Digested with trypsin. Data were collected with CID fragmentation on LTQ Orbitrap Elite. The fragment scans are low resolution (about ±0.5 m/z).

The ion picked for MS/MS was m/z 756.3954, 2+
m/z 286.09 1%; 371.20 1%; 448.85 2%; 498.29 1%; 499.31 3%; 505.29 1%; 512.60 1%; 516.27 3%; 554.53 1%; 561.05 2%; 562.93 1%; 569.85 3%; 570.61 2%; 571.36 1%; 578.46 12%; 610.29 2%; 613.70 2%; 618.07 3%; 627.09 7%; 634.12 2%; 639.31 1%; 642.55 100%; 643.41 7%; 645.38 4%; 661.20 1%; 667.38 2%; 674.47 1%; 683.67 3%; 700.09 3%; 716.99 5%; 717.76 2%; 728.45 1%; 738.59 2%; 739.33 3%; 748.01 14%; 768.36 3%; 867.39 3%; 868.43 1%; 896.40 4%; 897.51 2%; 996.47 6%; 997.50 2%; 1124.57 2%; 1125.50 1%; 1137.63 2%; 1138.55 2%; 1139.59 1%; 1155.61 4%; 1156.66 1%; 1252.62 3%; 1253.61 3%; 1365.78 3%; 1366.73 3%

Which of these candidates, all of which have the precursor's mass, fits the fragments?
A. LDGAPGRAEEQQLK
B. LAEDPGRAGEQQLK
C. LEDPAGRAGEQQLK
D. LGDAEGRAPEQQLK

Answer: A
Count the b and y ions that match: 19 for A, 13 for B, 13 for C and 16 for D.

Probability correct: 99%
Fragment assignments: y(4)-NH3+ = 499.31, y(4)+ = 516.27, y(10)++ = 578.46, y(12)++ = 642.55, y(5)+ = 645.38, b(7)+ = 667.38, y(13)++ = 700.09, b(8)+ = 738.59, b(9)+ = 867.39, b(9)+ isotope = 868.43, b(10)+ = 996.47, b(10)+ isotope = 997.50, b(11)+ = 1124.57, b(11)+ isotope = 1125.50, y(10)-NH3+ = 1138.55, y(10)-NH3+ isotope = 1139.59, y(10)+ = 1155.61, y(10)+ isotope = 1156.66, b(12)+ = 1252.62, b(13)+ = 1365.78, b(13)+ isotope = 1366.73